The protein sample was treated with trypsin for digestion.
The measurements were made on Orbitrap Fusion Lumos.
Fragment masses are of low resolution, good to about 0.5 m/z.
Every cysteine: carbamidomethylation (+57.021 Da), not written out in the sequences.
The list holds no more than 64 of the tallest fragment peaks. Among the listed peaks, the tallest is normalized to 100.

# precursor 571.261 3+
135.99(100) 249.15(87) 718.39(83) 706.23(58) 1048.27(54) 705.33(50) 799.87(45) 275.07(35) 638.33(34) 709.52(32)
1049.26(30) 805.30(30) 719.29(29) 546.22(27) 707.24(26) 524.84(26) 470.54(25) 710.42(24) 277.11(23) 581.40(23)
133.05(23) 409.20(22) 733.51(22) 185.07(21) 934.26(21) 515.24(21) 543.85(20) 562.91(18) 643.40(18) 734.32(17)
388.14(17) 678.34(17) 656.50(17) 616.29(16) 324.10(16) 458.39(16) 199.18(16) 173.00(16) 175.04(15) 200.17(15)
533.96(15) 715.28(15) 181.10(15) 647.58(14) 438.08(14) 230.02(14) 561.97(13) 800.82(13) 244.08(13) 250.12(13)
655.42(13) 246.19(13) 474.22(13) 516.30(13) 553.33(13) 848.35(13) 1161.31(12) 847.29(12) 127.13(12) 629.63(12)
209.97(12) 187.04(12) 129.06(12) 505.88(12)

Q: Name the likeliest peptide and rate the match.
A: {"IYCNINEVCHYAR": "high, 99%"}

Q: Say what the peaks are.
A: 175.04 -> y1, 246.19 -> y2, 409.20 -> y3, 546.22 -> y4, 706.23 -> y5, 805.30 -> y6, 934.26 -> y7, 1048.27 -> y8, 524.84 -> y8++, 581.40 -> y9++, 638.33 -> y10++, 718.39 -> y11++, 799.87 -> y12++, 277.11 -> b2, 643.40 -> b10-H2O++, 249.15 -> a2, 135.99 -> immonium Y, 707.24 -> y5 isotope, 1049.26 -> y8 isotope

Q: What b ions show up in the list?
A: b2.